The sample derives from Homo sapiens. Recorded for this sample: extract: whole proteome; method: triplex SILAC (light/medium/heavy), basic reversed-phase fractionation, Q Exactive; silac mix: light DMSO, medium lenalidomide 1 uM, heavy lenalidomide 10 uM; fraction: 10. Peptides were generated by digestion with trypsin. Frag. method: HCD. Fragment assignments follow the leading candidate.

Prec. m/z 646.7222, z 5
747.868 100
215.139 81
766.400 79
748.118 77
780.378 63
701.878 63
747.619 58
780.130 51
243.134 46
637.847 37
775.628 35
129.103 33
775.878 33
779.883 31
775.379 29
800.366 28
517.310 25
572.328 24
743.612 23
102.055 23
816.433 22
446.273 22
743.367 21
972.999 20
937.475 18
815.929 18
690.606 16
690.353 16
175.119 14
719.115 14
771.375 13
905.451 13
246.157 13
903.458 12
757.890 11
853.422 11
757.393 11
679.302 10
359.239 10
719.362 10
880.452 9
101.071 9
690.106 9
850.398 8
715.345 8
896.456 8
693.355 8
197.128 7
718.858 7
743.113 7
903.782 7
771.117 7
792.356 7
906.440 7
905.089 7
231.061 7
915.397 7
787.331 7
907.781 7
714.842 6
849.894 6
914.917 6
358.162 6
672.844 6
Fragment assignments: 175.12: y1, 246.16: y2, 359.24: y3, 446.27: y4, 517.31: y5, 572.33: y10 2+, 637.85: y11 2+, 701.88: y12 2+, 766.40: y13 2+, 815.93: y14 2+, 880.45: y15 2+, 937.48: y16 2+, 973.00: y17 2+, 853.42: y22 3+, 243.13: b2, 358.16: b3, 800.37: b14 2+, 849.89: b15 2+, 905.09: b23 3+, 757.39: y13-H2O 2+, 757.89: y13-NH3 2+, 215.14: a2, 231.06: int(DD), 101.07: immonium Q, 102.06: immonium E, 816.43: y14 2+ iso1, 850.40: b15 2+ iso1
Peptide call: LEDDAKDNQQKANEVEQMIRDLEASIAR (prob. 99%)
Modifications: none
Calculated monoisotopic mass: 3228.5681 Da
Precursor error: +2.0 ppm
Share of listed intensity explained: 45%
Species: Homo sapiens
Observed mass: 3228.575 Da
Stretches of unproven order: L1-E2, D4-K6, D7-K11, I19-E23